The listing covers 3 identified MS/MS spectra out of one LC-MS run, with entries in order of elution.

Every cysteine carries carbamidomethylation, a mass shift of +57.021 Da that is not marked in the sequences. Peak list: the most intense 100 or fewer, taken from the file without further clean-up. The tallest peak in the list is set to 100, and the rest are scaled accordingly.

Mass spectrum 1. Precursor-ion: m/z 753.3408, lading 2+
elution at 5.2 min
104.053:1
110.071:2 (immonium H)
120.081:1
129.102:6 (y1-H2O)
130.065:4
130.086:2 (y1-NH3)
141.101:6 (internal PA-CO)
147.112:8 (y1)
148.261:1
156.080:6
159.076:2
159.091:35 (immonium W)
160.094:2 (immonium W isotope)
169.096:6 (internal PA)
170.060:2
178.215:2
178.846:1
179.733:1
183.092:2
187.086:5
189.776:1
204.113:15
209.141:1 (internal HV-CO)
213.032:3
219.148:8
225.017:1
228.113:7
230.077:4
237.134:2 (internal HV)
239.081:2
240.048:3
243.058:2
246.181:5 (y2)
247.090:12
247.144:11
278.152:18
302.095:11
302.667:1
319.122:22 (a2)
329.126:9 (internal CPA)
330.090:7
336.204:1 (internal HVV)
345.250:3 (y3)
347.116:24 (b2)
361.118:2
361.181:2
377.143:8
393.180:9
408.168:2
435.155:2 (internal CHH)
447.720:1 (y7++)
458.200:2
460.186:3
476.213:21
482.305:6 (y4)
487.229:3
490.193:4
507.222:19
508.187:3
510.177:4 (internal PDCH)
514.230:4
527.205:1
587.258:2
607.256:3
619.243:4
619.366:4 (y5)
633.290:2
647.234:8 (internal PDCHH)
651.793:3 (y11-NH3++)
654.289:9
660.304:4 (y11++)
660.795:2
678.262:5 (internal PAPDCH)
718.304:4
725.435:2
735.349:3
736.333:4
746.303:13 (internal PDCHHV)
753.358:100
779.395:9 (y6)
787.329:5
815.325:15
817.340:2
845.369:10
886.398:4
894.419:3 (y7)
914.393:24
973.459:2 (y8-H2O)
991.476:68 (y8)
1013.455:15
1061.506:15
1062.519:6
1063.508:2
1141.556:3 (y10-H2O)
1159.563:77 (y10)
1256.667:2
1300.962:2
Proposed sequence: WCPAPDCHHVVK [very high, 99%]

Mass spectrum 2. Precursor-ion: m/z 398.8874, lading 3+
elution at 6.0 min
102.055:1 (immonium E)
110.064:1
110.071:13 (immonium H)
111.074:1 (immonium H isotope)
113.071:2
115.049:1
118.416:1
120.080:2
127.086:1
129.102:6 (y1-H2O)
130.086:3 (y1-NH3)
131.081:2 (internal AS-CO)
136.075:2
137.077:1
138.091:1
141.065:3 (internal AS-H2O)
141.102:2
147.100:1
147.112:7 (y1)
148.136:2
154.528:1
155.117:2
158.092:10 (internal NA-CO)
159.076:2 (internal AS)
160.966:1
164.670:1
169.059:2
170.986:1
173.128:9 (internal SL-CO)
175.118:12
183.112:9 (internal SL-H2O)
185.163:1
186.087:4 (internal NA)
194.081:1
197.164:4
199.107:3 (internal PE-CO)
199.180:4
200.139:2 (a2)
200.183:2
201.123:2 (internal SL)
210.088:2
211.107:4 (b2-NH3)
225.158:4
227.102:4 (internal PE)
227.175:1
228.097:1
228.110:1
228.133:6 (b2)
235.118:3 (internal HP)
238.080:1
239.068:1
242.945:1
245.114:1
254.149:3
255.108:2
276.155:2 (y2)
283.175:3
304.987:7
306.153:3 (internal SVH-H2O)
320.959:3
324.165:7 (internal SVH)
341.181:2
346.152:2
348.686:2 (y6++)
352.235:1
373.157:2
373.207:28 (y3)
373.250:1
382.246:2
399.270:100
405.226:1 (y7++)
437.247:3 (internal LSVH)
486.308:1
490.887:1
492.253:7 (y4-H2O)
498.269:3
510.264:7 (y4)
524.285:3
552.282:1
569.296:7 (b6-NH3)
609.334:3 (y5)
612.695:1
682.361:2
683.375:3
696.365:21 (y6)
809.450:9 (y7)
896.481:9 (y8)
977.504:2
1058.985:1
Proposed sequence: LNASLSVHPEK [very high, 99%]

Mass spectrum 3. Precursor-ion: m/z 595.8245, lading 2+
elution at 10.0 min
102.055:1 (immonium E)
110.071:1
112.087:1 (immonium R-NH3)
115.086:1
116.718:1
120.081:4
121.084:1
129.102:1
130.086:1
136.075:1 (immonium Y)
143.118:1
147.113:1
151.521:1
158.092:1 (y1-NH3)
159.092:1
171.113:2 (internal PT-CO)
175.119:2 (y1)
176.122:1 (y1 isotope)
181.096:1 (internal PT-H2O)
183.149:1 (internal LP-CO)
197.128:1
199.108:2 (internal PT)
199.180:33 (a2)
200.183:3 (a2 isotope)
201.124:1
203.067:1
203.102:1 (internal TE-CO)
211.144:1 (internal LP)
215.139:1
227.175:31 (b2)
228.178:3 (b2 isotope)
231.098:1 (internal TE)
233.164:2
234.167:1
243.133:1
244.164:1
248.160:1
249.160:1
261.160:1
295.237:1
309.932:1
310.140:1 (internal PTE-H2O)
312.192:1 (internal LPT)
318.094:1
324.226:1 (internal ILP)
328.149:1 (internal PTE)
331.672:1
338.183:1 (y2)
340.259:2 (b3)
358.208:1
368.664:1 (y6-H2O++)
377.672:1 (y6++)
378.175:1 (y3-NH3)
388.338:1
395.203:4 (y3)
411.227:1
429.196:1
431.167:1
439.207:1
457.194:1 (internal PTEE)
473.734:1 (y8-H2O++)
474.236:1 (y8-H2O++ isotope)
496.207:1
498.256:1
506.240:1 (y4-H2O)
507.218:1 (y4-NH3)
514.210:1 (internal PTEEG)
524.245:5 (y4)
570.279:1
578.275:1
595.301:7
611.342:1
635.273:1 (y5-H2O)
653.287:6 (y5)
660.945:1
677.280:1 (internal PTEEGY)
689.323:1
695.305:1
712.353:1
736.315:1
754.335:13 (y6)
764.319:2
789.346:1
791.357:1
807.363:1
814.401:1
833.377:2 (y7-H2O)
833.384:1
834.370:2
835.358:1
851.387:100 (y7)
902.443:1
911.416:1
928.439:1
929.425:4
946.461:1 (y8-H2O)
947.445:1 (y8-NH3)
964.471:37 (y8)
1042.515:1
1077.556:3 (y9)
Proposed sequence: IILPTEEGYR [very high, 99%]

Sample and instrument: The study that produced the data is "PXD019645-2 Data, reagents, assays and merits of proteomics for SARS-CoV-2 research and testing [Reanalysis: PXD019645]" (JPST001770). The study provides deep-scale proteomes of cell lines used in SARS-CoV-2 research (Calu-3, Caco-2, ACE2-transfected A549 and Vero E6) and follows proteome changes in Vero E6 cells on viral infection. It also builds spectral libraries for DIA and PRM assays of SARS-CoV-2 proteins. Digest: trypsin. Instrument of acquisition: Orbitrap Fusion Lumos.